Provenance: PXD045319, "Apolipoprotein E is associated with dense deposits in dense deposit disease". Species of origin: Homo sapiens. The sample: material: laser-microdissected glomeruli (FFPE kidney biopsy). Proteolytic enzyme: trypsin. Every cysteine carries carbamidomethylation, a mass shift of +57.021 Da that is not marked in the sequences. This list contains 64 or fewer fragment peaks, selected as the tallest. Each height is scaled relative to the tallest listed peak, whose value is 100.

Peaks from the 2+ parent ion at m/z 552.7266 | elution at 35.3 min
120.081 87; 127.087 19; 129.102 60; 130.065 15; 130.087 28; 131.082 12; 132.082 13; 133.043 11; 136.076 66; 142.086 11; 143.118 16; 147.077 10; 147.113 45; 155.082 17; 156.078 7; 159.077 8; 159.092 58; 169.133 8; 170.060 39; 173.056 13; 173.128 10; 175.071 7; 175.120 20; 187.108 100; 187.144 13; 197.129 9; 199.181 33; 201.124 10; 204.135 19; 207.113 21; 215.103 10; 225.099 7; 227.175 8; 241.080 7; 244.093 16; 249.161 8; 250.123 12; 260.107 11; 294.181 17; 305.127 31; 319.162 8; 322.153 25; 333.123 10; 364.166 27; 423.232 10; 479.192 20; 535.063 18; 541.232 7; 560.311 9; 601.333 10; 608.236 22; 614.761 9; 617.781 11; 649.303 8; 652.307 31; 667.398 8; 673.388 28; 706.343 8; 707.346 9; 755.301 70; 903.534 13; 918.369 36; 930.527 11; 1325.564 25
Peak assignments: 120.081: imm(F), 129.102: y1-H2O, 130.087: y1-NH3, 133.043: imm(C(cam)), 136.076: imm(Y), 147.113: y1, 159.092: imm(W), 187.108: y2-NH3, 204.135: y2, 322.153: a2, 364.166: y3, 479.192: y4, 608.236: y5, 755.301: y6, 918.369: y7
Hits:
- WYFEDCGK, high
Modifications: only the fixed ones
Calculated mass: 1103.4382 Da
Precursor error: +0.4 ppm
Backbone bonds with an ion: 7 of 7
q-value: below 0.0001
Species: Homo sapiens